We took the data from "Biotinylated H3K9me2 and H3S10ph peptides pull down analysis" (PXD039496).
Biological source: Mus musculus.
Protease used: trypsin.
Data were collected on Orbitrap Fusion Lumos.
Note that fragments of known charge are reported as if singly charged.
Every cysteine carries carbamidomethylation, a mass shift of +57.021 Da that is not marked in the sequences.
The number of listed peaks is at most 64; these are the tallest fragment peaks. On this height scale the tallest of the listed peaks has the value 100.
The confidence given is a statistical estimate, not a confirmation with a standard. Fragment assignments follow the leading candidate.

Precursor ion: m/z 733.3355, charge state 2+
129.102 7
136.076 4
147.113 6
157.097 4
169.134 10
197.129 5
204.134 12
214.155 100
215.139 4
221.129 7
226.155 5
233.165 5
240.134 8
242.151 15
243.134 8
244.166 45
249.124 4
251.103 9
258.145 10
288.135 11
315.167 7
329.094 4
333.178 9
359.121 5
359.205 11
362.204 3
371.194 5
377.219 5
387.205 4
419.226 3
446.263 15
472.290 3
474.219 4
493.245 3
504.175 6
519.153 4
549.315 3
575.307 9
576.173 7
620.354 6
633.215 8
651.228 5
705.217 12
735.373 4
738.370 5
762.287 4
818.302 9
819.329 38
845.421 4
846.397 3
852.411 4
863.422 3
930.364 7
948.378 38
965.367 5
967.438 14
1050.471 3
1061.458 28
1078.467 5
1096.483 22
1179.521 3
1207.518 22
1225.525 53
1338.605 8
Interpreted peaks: 147.113 y1 +K, 244.166 y2 +P, 474.219 y4 +DD, 819.329 y7 +GCQ, 948.378 y8 +E, 1061.458 y9 +L, 157.097 b2 +VG, 258.145 b3 +T, 226.155 y2-H2O, 930.364 y8-H2O, 240.134 b3-H2O, 387.205 b4-H2O, 129.102 a2, 359.121 internal QDD, 419.226 internal GTFL, 519.153 internal CQDD
Peptide matches:
1) VGTFLEGCQDDPK (0.99)
Modified residues: only the fixed ones
Elemental formula: C62H96N16O23S
Matched intensity: 31%
Bond coverage: 8 of 12
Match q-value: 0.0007
Protein match: Myb-binding protein 1A (Mybbp1a, Q7TPV4)
Species: Mus musculus
Residues whose order the peaks leave open: V1-G2, G7-Q9